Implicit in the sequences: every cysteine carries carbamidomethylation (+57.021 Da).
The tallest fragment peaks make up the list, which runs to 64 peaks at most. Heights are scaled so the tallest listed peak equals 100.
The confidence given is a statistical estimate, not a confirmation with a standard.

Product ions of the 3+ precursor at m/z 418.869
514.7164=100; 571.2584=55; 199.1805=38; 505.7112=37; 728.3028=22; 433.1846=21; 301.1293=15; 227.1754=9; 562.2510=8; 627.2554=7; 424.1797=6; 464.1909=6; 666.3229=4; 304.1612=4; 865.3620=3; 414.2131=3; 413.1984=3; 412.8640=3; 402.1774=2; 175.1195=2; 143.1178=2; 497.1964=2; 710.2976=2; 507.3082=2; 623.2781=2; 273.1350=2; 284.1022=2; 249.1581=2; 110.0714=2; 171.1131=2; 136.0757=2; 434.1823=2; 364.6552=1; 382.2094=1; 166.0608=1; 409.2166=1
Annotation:
110.0714,immonium H
136.0757,immonium Y
175.1195,y1
199.1805,a2
227.1754,b2
273.1350,internal YH-CO
301.1293,internal YH
304.1612,y2
364.6552,y5++
402.1774,internal YHT
412.8640,precursor-H2O+++
413.1984,precursor-NH3+++
414.2131,internal IYH
424.1797,y6-H2O++
433.1846,y6++
464.1909,y3
505.7112,y7-H2O++
514.7164,y7++
562.2510,y8-H2O++
571.2584,y8++
627.2554,y4
710.2976,y5-H2O
728.3028,y5
865.3620,y6
Call: LIYHTYCER
Reliability: 0.99
Modified residues: only the fixed ones | Formula: C56H83N15O16S | Measured neutral mass: 1253.585 Da | Order not shown by the fragments: none

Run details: Recorded for this sample: run type: standard. The fragments were produced by HCD. These are synthetic peptides, not a digest.